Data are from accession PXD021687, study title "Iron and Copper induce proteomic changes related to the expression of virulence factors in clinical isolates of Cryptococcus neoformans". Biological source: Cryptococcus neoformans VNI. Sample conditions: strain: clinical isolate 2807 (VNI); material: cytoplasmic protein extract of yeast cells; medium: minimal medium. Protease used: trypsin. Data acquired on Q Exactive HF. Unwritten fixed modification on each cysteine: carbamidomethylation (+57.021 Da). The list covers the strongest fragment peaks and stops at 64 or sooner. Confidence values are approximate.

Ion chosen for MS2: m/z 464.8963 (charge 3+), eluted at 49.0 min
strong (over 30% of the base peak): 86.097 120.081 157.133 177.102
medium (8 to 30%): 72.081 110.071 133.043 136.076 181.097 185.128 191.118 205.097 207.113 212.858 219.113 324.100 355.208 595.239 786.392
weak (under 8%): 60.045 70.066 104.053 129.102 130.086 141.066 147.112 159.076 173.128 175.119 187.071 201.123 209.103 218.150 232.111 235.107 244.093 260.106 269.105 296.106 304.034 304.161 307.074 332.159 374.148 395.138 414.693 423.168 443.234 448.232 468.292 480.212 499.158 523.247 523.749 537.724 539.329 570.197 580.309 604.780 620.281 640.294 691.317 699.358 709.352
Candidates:
#1 LAYCVSCAIHAK	0.99
Elemental formula: C60H97N17O17S2 | Explained intensity: 57% | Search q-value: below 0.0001 | Protein's organism: Cryptococcus neoformans | Observed mass: 1391.667 Da | Residues whose order the peaks leave open: none
Interpreted peaks:
- 86.10: immonium L/I
- 157.13: a2
- 136.08: immonium Y
- 185.13: b2
- 72.08: immonium V
- 324.10: internal YC
- 110.07: immonium H
- 355.21: y3
- 133.04: immonium C(cam)
- 786.39: y7
- 207.11: internal AY-CO
- 232.11: internal CV-CO
- 604.78: y10^2
- 539.33: y5
- 699.36: y6
- 395.14: internal AYC
- 218.15: y2
- 235.11: internal AY
- 60.05: immonium S
- 147.11: y1
- 260.11: internal CV
- 468.29: y4
- 523.75: y9^2+i
- 640.29: y11^2
- 129.10: y1-H2O
- 523.25: y9^2
- 443.23: y8^2
- 296.11: internal YC-CO
- 130.09: y1-NH3
- 423.17: internal YCV
- 209.10: internal HA
- 201.12: y2-NH3